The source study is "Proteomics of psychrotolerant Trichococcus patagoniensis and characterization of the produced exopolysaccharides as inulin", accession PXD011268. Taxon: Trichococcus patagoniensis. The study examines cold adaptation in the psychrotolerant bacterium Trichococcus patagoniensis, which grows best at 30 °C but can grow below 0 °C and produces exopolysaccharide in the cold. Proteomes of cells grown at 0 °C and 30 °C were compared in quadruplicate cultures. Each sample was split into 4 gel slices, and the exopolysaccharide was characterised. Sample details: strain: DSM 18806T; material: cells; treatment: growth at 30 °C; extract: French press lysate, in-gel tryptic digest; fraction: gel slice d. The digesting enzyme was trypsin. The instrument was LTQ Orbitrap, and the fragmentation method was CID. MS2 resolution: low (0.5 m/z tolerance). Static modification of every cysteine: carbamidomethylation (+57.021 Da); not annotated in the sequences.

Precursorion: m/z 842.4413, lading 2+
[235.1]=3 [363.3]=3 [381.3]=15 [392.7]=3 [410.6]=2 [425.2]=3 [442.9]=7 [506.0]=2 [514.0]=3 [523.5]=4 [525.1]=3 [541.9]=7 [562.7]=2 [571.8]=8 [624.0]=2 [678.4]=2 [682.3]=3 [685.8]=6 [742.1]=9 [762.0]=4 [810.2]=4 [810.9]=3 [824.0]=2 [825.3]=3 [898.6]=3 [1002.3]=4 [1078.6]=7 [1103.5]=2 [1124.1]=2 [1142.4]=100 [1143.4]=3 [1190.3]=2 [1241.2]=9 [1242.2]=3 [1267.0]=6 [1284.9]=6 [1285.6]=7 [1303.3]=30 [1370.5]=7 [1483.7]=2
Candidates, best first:
- SLIEVPM[+15.9949]SESTIPHK 99%
Modified residues: oxidation on M7
Formula: C73H122N18O25S
Theoretical neutral mass: 1682.8549 Da
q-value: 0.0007
Species: Trichococcus patagoniensis
Observed mass: 1682.868 Da
Order not fixed by the main ion series: S1-L2, P6-E9, S10-T11, P13-K15
Fragment matches:
mz,ion
381.3,y3
425.2,b4-H2O
442.9,b4
525.1,b5-NH3
541.9,b5
571.8,y10++
682.3,y6
685.8,y12++
742.1,y13++
1002.3,b9
1142.4,y10
1143.4,y10 M+1
1190.3,b11
1241.2,y11
1242.2,y11 M+1
1303.3,b12
1370.5,y12